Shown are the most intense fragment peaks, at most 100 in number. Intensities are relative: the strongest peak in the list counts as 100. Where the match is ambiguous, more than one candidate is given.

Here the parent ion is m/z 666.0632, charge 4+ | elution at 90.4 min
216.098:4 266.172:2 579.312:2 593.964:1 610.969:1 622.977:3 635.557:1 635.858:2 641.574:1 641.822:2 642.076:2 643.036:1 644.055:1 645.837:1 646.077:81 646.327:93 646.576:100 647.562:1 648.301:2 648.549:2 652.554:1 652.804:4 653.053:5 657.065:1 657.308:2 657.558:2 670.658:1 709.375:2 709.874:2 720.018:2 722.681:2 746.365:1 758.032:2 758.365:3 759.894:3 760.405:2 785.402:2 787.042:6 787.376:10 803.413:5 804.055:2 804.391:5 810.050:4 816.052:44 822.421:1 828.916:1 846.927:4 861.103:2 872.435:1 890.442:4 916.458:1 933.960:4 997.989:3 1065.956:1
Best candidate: SQSSNYGASSSSTM[Oxidation]IGFHVADSLRR - 99%
Elemental formula: C109H173N35O41S
Mass error: -0.4 ppm
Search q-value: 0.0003
Taxon: Mus musculus
Order taken from the database: S1-Q2, G7-A8, G16-D21, S22-R25
Peak annotations: b2 (216.10); y4^2+ (266.17); y10^2+ (579.31); y16^3+ (593.96); y17^3+ (622.98); y11^2+ (635.86); y12^2+ (709.38); y12^2+ 13C (709.87); y20^3+ (720.02); y21^3+ (758.03); y21^3+ 13C (758.37); y13^2+ (759.89); y22^3+ (787.04); y22^3+ 13C (787.38); y14^2+ (803.41); y23^3+ (816.05); y15^2+ (846.93); y16^2+ (890.44); y17^2+ (933.96); y19^2+ (997.99); b21^2+ (1065.96)

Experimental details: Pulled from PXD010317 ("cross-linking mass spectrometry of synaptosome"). Species of origin: Mus musculus. Sample details: run type: fraction series; strain: C57BL/6; material: hippocampus; extract: synaptosome fraction; treatment: DSSO cross-linking; fraction: SCX fraction 17. Digestion: trypsin. Data were collected with CID fragmentation on LTQ Orbitrap Elite.